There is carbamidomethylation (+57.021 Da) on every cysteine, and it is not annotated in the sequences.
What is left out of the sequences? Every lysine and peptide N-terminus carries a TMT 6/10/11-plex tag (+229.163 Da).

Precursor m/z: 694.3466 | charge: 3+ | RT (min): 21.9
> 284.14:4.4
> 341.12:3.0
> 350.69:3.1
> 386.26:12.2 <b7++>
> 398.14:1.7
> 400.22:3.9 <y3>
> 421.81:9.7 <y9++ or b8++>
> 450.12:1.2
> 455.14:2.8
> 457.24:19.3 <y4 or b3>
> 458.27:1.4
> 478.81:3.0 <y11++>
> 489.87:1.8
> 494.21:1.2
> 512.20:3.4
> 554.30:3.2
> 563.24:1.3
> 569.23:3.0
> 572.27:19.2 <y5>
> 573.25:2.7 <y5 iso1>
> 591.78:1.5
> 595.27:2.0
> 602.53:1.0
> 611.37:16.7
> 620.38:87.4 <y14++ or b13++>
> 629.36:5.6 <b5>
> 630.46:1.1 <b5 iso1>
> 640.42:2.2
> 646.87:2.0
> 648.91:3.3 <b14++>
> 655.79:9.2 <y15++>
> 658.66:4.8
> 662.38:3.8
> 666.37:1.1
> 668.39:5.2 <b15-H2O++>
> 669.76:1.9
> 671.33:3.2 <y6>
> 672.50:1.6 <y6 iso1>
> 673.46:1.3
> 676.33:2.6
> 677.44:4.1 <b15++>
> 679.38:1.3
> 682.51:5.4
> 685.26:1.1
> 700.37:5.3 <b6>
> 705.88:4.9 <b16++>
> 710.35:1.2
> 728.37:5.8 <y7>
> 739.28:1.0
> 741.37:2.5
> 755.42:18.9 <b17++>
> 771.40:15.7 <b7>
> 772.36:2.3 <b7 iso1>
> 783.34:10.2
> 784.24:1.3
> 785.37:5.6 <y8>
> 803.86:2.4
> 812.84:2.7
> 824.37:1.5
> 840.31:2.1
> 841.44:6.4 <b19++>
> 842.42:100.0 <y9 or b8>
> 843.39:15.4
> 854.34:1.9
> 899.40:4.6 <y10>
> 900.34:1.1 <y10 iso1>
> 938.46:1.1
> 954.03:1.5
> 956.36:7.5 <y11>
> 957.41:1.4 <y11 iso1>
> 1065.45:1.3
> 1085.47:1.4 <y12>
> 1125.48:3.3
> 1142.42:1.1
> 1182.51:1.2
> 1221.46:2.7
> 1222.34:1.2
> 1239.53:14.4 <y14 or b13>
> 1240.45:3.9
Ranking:
#1 AGVGDAAAPGEGGGGGVDGPQR (very high, 99%)
Chemical formula: C82[13C]4H138N27[15N]O32 | Calculated mass: 2080.0136 Da | Precursor error: +2.1 ppm | Bond coverage: 11 of 21 | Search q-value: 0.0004

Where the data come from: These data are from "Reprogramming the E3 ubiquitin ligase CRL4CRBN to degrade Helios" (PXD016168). The sample under study is from Homo sapiens. Conditions of this sample: run type: fraction series; strain: Jurkat; material: cells; health: T-cell acute lymphoblastic leukemia cell line; time: 4 hours; tmt channels: vehicle (DMSO) x3, ALV1 1 µM, ALV2 1 µM; fraction: 2. Peptides were produced with trypsin as the protease. Spectra from Orbitrap Fusion Lumos, fragmentation method CID. Fragment tolerance: 0.5 m/z.